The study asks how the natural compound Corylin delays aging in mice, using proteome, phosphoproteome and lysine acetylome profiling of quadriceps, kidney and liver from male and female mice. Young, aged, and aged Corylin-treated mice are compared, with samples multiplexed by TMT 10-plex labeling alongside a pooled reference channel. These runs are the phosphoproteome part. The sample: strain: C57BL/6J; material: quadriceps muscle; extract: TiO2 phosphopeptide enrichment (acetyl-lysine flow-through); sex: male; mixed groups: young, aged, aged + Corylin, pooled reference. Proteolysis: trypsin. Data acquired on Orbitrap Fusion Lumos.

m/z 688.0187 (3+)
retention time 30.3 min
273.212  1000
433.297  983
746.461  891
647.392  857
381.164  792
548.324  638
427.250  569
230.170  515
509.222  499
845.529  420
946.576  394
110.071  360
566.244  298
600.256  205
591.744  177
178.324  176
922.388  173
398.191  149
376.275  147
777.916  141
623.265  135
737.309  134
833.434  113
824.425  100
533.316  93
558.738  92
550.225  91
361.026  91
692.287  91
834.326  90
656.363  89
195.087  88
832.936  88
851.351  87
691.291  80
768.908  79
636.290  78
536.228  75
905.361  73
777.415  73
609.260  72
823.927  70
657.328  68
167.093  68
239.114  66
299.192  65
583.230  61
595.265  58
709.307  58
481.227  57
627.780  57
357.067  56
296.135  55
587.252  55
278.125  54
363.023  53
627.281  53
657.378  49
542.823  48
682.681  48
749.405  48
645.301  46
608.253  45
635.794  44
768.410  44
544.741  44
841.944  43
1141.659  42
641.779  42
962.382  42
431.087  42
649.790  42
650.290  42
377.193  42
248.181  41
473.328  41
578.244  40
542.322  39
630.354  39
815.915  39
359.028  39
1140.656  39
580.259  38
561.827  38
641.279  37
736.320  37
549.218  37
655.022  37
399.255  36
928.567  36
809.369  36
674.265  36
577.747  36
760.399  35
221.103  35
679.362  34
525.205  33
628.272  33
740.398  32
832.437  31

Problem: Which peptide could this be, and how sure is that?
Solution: (tmt)-C(triox)QGGNNAGHTVVVDGK(tmt) (0.90)

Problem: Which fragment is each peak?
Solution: 376.275 (y1), 433.297 (y2), 548.324 (y3), 647.392 (y4), 746.461 (y5), 845.529 (y6), 946.576 (y7), 542.322 (y8^2), 1140.656 (y9), 777.415 (y14^2), 381.164 (b1), 509.222 (b2), 566.244 (b3), 623.265 (b4), 737.309 (b5), 851.351 (b6), 922.388 (b7), 558.738 (b9^2), 609.260 (b10^2), 928.567 (y7-18), 533.316 (y8-18^2), 561.827 (y9-18^2), 740.398 (y13-17^2), 768.410 (y14-18^2), 768.908 (y14-17^2), 832.437 (y15-18^2), 832.936 (y15-17^2), 549.218 (b3-17), 834.326 (b6-17), 905.361 (b7-17), 962.382 (b8-17), 550.225 (b9-17^2), 600.256 (b10-18^2), 649.790 (b11-18^2), 481.227 (a2), 167.093 (int. GH-28), 195.087 (int. GH), 221.103 (int. HT-18), 239.114 (int. HT), 278.125 (int. GHT-18), 296.135 (int. GHT), 110.071 (Imm-H), 230.170 (whole tag), 542.823 (y8^2+i), 650.290 (b11-18^2+i), 833.434 (y15-17^2+i), 1141.659 (y9+i)